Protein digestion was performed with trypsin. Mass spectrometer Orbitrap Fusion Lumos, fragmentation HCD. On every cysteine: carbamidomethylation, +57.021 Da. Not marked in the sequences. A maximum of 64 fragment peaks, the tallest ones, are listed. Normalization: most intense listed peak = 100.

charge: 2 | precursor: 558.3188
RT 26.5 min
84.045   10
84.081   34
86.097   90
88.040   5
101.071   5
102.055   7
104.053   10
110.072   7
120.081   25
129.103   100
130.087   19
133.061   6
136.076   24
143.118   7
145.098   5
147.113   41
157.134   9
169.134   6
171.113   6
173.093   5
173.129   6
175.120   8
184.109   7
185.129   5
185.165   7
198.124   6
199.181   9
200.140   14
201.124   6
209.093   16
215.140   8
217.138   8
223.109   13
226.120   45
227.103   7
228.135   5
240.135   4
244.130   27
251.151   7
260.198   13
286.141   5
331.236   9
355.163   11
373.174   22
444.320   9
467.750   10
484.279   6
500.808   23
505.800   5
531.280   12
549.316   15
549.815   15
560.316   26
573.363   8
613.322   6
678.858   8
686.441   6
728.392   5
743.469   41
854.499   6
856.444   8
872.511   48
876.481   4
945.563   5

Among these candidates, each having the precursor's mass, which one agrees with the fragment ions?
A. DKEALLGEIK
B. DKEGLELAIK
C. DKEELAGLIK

B

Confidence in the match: 99%
Matched peaks:
ion	m/z
y1 +K	147.11
y2 +I	260.20
y3 +A	331.24
y4 +L	444.32
y5 +E	573.36
y6 +L	686.44
y7 +G	743.47
y8 +E	872.51
y9^2 +K	500.81
b2 +DK	244.13
b3 +E	373.17
b8	856.44
y1-H2O	129.10
y1-NH3	130.09
y8-H2O	854.50
b2-H2O	226.12
b2-NH3	227.10
b3-H2O	355.16
a1	88.04
precursor-H2O^2	549.32
int. GL-CO	143.12
int. LA-CO	157.13
int. GL	171.11
int. LA	185.13
immonium E-H2O	84.05
immonium K-NH3	84.08
immonium L/I	86.10
immonium E	102.06
precursor-H2O^2 M+1	549.82